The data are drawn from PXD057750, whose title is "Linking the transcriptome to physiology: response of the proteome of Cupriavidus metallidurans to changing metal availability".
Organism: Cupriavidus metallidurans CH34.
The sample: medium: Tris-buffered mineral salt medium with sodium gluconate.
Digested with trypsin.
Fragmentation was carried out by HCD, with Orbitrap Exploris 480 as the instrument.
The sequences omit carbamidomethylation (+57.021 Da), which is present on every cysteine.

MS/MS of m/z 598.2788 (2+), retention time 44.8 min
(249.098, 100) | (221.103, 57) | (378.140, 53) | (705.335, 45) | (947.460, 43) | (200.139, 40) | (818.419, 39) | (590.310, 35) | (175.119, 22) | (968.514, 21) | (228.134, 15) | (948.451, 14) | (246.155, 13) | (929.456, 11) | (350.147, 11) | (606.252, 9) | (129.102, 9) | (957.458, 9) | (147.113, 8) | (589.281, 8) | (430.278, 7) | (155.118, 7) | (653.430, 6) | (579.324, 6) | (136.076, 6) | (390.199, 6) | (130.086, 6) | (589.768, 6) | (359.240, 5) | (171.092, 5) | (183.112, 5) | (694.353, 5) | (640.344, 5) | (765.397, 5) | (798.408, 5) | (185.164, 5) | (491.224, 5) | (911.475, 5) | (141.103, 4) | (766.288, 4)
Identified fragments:
175.119	y1 +R
246.155	y2 +A
359.240	y3 +I
430.278	y4 +A
590.310	y5 +C
705.335	y6 +D
818.419	y7 +L
947.460	y8 +E
249.098	b2 +[Gln->pyro-Glu]-QH
378.140	b3 +E
491.224	b4 +L
606.252	b5 +D
766.288	b6 +C
929.456	y8-H2O
221.103	a2
350.147	a3
589.768	prec-NH3 2+
Best match: [Gln->pyro-Glu]-QHELDCAIAR
Match confidence: near certain, 99%
Other possibilities: none in contention
Formula: C49H78N16O17S; Precursor mass error: -1.8 ppm; Explained intensity: 69%; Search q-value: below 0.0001; Protein match: Transcriptional regulator, LysR family (Rmet_4033, Q1LG25); Protein's organism: Cupriavidus metallidurans